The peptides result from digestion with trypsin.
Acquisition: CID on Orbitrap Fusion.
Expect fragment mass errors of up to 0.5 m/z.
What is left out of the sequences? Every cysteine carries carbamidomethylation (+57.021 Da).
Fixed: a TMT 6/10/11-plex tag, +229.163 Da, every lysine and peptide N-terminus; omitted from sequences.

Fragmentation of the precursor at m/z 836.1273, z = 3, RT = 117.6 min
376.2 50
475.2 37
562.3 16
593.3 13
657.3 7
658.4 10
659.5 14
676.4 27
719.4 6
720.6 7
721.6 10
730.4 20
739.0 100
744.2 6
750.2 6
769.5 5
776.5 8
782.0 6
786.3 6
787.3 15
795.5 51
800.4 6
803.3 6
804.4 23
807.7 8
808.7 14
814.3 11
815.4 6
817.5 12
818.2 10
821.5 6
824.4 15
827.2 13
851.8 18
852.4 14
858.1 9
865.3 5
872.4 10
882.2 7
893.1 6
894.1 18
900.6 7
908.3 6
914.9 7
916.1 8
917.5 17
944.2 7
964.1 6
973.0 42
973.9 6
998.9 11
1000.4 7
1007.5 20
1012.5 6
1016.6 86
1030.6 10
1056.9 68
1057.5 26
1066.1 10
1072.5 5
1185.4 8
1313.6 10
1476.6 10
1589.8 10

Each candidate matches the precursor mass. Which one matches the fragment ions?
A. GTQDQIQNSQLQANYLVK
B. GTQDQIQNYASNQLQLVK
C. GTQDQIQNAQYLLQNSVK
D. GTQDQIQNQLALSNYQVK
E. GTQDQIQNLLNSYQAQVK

Selected: C, GTQDQIQNAQYLLQNSVK.

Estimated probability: 99%
Ions assigned: 739.0 = b11++ | 1016.6 = b16++ | 1056.9 = b17-H2O++ | 795.5 = b12++ | 376.2 = y1 | 973.0 = b15++ | 475.2 = y2 | 676.4 = y4 | 804.4 = y5 | 1007.5 = b16-H2O++ | 851.8 = b13++ | 917.5 = y6 | 562.3 = y3 | 593.3 = b9++ | 1066.1 = b17++ | 1313.6 = b10 | 818.2 = y12++ | 1589.8 = b12 | 1476.6 = b11 | 658.4 = y4-H2O | 1030.6 = y7 | 872.4 = b6 | 1185.4 = b9 | 916.1 = b14++ | 900.6 = y6-NH3 | 657.3 = b10++ | 1000.4 = b7 | 1012.5 = y7-H2O | 964.1 = b15-H2O++